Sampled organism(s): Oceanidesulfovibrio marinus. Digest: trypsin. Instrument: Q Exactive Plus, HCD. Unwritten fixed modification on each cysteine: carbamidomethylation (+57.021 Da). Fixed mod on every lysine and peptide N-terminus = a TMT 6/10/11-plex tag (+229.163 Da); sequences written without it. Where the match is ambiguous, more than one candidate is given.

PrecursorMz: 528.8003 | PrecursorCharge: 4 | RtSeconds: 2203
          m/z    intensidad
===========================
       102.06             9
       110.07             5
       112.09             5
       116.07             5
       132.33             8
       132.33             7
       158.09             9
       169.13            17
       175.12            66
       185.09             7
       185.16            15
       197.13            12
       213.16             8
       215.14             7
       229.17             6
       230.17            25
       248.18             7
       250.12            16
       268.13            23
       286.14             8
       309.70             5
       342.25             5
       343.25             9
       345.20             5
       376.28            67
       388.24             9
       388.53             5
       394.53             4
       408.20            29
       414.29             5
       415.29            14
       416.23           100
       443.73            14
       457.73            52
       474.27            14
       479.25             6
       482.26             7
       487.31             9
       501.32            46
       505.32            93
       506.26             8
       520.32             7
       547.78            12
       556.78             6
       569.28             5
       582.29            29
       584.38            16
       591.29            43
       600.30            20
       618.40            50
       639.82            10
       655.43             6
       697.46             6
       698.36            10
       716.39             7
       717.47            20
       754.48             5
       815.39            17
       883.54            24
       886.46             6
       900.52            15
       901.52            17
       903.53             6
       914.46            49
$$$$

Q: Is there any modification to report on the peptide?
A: Modifications to report: none.

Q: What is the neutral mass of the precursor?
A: By the relation M = (m/z − 1.00728) × 4, M is 2111.172 Da.

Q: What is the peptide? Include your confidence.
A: GFHEDVPTSPVVIEK, very high

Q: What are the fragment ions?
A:
102.06  E immonium
110.07  H immonium
169.13  int(VP-CO)
185.09  int(SP)
185.16  int(VI-CO)
197.13  int(VP)
213.16  int(VI)
230.17  whole tag
268.13  int(PTS-H2O)
286.14  int(PTS)
309.70  y3^2
376.28  y1
408.20  b5^2
457.73  b6^2
482.26  int(PTSPV)
487.31  y2-H2O
505.32  y2
506.26  b7^2
547.78  b8-H2O^2
556.78  b8^2
591.29  b9-H2O^2
600.30  b9^2
618.40  y3
639.82  b10-H2O^2
698.36  b11^2
717.47  y4
815.39  b5
886.46  a6
914.46  b6

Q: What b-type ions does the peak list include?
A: b5, b6, b7, b8, b9 and b11.